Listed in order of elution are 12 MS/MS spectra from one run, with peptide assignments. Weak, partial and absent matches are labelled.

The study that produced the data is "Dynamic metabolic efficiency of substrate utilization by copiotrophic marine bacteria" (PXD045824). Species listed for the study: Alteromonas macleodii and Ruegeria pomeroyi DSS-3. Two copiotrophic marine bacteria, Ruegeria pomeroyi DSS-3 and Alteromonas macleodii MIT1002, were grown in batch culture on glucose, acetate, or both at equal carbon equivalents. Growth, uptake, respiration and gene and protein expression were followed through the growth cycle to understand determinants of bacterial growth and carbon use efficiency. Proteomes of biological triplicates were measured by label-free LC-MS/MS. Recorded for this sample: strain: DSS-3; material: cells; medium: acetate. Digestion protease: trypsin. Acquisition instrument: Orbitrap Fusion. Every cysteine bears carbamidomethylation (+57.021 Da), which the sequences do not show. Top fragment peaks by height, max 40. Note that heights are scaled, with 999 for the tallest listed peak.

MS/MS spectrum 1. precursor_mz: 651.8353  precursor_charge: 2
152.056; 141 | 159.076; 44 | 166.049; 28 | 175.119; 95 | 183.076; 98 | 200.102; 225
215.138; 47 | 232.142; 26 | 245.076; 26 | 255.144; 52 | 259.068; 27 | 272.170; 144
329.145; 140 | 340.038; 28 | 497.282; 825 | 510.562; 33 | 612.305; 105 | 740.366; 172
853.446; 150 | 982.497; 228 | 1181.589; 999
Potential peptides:
* (+42.01)-QTGTGPRYQPR [uncertain]
Measured neutral mass: 1301.656 Da
Labelled peaks: 175.119: y1, 255.144: y2-NH3, 272.170: y2, 329.145: b3, 740.366: b7

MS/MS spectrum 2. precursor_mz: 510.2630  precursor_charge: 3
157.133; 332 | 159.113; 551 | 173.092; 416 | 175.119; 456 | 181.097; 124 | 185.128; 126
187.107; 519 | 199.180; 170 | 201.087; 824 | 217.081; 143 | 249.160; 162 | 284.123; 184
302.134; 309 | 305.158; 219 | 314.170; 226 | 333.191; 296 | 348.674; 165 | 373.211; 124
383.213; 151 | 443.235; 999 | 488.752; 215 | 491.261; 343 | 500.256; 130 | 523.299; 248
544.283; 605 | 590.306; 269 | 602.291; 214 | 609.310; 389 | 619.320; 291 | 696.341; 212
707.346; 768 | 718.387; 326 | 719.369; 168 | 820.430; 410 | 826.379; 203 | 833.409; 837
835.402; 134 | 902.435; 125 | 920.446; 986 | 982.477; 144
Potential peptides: no peptide assigned
Measured neutral mass: 1527.767 Da

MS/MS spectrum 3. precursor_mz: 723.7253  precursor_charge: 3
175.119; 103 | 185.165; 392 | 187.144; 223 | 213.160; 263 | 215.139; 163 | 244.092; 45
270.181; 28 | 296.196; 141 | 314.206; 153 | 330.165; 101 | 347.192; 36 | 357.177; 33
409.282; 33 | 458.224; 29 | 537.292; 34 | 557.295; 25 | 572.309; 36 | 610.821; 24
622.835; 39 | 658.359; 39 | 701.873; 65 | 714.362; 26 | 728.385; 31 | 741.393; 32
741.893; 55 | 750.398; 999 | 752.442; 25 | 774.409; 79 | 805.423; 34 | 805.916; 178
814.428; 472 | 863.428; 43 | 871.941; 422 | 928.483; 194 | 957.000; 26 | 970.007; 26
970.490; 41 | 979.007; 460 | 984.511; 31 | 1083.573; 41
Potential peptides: unknown
Measured neutral mass: 2168.154 Da

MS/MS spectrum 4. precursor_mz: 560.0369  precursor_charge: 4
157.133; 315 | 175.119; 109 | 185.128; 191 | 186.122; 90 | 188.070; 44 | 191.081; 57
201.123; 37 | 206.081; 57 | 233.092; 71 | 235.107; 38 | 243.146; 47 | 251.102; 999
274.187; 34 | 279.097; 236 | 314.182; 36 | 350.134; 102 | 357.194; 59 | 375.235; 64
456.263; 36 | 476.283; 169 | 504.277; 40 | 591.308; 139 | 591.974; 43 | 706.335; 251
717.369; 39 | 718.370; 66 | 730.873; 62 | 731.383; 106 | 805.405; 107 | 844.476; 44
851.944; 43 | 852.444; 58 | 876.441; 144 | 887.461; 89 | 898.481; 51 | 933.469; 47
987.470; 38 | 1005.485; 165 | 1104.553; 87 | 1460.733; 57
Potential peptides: not identified
Measured neutral mass: 2236.118 Da
Several fragments fit a peptide of similar m/z: DYALAGGKPMKVEAVDDTTVR (4+, m/z 559.79): 175.119: y1, 274.187: y2, 279.097: b2, 350.134: b3, 375.235: y3, 476.283: y4, 591.308: y5, 706.335: y6, 805.405: y7, 876.441: y8, 1005.485: y9, 1104.553: y10, 1460.733: y13

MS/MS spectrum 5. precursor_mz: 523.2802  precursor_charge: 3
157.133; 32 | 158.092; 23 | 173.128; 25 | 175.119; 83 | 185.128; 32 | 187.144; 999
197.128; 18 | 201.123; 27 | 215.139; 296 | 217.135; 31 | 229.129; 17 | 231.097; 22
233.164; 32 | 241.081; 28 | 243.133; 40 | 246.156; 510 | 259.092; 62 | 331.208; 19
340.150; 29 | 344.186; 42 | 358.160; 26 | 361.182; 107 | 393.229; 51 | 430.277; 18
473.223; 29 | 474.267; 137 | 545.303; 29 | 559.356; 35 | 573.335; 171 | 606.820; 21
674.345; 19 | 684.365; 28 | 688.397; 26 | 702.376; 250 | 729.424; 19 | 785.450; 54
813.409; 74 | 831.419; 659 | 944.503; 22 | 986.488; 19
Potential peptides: unknown
Measured neutral mass: 1566.819 Da
Several fragments fit a peptide of similar m/z: TLEEVLDAR (2+, m/z 523.28): 175.119: y1, 215.139: b2, 246.156: y2, 361.182: y3, 473.223: b4, 474.267: y4, 573.335: y5, 702.376: y6, 831.419: y7, 944.503: y8

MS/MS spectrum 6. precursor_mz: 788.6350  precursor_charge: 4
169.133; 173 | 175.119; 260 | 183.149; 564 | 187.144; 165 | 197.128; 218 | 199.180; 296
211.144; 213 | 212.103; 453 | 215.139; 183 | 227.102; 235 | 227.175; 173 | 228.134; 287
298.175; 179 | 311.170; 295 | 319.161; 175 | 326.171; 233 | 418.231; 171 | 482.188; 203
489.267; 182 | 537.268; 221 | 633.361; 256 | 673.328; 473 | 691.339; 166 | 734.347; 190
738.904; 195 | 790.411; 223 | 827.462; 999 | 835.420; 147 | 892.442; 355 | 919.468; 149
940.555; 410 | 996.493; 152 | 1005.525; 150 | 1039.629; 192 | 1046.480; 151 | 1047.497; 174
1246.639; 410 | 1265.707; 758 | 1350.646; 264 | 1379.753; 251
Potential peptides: unassigned
Measured neutral mass: 3150.511 Da
Several fragments fit a peptide of similar m/z: VPNPEVLPLIEAER (2+, m/z 788.44): 175.119: y1, 197.128: b2, 311.170: b3, 537.268: b5, 827.462: y7, 1265.707: y11, 1379.753: y12

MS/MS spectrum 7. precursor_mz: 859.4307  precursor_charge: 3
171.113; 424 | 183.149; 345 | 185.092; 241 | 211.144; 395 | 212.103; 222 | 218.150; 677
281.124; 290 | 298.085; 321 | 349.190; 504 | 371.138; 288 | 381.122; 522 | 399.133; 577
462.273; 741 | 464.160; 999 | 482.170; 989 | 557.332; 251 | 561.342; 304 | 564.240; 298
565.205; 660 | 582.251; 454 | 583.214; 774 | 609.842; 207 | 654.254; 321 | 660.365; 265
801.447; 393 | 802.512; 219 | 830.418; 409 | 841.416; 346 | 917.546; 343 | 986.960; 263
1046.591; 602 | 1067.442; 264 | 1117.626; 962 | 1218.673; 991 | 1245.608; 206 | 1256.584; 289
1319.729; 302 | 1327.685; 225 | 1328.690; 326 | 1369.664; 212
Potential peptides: not identified
Measured neutral mass: 2575.270 Da

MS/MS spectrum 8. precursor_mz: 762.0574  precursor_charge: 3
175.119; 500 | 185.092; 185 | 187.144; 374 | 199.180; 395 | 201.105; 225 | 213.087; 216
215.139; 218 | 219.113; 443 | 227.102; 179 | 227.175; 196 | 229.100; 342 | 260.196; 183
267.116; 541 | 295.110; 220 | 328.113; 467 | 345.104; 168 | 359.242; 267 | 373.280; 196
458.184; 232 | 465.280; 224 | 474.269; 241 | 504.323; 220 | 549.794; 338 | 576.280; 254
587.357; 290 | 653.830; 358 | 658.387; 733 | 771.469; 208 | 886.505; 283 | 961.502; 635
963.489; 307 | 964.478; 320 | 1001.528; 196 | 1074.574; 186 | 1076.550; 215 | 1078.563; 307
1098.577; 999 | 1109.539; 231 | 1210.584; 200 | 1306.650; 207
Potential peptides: none found
Measured neutral mass: 2283.150 Da
Several fragments fit a peptide of similar m/z: YMEPETYATTPDDIALDAIR (3+, m/z 762.36): 175.119: y1, 295.110: b2, 359.242: y3, 474.269: y4, 658.387: y6, 771.469: y7, 886.505: y8, 1001.528: y9, 1098.577: y10

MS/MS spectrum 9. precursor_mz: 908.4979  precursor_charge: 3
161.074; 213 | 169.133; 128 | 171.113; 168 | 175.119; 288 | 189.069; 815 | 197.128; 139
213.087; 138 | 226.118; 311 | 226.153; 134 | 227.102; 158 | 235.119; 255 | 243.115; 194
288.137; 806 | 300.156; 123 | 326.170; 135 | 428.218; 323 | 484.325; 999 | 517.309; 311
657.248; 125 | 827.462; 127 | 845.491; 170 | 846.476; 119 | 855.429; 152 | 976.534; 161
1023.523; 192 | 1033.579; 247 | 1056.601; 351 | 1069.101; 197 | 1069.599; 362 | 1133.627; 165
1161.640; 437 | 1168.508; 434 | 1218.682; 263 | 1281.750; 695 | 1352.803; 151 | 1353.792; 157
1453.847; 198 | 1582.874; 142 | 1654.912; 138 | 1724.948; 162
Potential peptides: not identified
Measured neutral mass: 2722.472 Da
Several fragments fit a peptide of similar m/z: GMVLGQALDIAAETAPKPLTLDQITR (3+, m/z 908.16): 175.119: y1, 189.069: b2, 288.137: b3, 517.309: y4, 1056.601: y9, 1281.750: y11, 1582.874: y14, 1724.948: y16

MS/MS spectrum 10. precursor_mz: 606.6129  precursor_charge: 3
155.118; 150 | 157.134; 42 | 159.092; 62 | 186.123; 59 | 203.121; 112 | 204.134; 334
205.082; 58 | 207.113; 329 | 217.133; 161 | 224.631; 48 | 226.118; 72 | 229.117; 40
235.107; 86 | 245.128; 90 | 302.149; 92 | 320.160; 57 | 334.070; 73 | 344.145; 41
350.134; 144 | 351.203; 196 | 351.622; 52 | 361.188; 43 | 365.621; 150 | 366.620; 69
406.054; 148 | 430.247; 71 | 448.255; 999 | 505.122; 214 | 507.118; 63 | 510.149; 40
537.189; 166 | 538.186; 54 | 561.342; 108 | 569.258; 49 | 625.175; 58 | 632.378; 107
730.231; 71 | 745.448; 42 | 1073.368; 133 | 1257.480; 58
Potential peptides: no reliable match
Measured neutral mass: 1816.817 Da

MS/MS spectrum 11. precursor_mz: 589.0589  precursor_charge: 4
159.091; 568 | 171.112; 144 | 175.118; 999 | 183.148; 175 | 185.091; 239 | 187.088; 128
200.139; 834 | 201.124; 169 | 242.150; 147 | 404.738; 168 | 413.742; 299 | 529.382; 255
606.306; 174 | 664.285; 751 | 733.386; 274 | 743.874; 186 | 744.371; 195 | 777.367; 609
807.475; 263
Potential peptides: no peptide assigned
Measured neutral mass: 2352.206 Da

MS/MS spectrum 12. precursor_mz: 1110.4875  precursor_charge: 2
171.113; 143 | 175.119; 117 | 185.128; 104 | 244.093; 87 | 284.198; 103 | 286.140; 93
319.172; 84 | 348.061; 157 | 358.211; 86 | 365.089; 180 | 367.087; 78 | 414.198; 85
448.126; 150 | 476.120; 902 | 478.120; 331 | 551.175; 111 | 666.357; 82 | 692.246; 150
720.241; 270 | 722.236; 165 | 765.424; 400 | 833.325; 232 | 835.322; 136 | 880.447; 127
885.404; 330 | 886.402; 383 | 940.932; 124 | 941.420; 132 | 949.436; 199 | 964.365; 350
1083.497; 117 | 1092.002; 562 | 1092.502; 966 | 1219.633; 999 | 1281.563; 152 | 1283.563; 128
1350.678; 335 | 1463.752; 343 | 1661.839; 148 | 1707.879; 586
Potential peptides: none found
Measured neutral mass: 2218.960 Da